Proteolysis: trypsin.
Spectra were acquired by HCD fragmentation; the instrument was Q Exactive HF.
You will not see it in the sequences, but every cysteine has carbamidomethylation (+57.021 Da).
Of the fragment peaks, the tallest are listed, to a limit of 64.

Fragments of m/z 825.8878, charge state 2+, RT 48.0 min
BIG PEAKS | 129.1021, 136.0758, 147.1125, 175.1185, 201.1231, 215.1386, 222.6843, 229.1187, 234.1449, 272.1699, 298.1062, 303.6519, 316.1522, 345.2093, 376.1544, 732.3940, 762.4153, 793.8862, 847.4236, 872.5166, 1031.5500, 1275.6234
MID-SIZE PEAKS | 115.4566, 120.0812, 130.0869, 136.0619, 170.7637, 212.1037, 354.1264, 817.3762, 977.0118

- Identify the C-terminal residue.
  Lysine, written K.

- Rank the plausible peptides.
  DIM[Oxidation]EDAIDNRLDSK - 0.99

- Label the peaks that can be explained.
  y1-H2O 129.1021, y1-NH3 130.0869, y1 147.1125, a2 201.1231, b2 229.1187, y2 234.1449, internal-LDS 316.1522, b3 376.1544, y6 732.3940, precursor-CH4SO++ 793.8862, precursor-NH3++ 817.3762, y7 847.4236, y9 1031.5500, y11 1275.6234

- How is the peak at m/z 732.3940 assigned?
  The peak at m/z 732.3940 comes from y6, that is, the last 6 residues (NRLDSK), charge 1+.

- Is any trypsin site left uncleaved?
  1, located after R10.

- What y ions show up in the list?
  y1, y2, y6, y7, y9 and y11.

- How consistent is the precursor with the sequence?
  Error in ppm: +2.7 (calculated m/z 825.8856).